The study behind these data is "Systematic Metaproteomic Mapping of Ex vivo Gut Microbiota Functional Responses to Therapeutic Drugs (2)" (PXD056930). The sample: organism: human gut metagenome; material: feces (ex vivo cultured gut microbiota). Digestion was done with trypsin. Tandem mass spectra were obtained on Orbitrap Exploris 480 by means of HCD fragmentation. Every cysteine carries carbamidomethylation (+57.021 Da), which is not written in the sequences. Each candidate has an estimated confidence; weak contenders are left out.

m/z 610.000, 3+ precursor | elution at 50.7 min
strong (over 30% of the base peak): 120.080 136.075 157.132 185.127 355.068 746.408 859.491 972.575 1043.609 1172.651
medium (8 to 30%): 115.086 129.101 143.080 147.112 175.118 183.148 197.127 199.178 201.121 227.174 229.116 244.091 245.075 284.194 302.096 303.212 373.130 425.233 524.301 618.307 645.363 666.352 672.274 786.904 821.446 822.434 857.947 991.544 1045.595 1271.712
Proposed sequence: LAAGDEVEALITNIDRK
Certainty: secure, 99%
Other possibilities: nothing close
Mods: none
Monoisotopic mass: 1826.9738 Da
Explained intensity: 74%
Bonds covered: 12 of 16
Neutral mass: 1826.978 Da
Stretches of unproven order: G4-E6, N13-D15
Interpreted peaks:
  157.132 a2+
  185.127 b2+
  746.408 y6+
  1172.651 y10+
  859.491 y7+
  1043.609 y9+
  972.575 y8+
  129.101 y1-H2O+
  199.178 int LI-CO
  303.212 y2+
  302.096 int GDE
  373.130 int AGDE
  822.434 y15++
  645.363 y5+
  244.091 int AGD
  147.112 y1+
  201.121 int EV-CO
  1271.712 y11+
  229.116 int EV
  245.075 int DE
  227.174 int LI
  786.904 y14++
  143.080 int AA
  115.086 int AA-CO
  857.947 y16++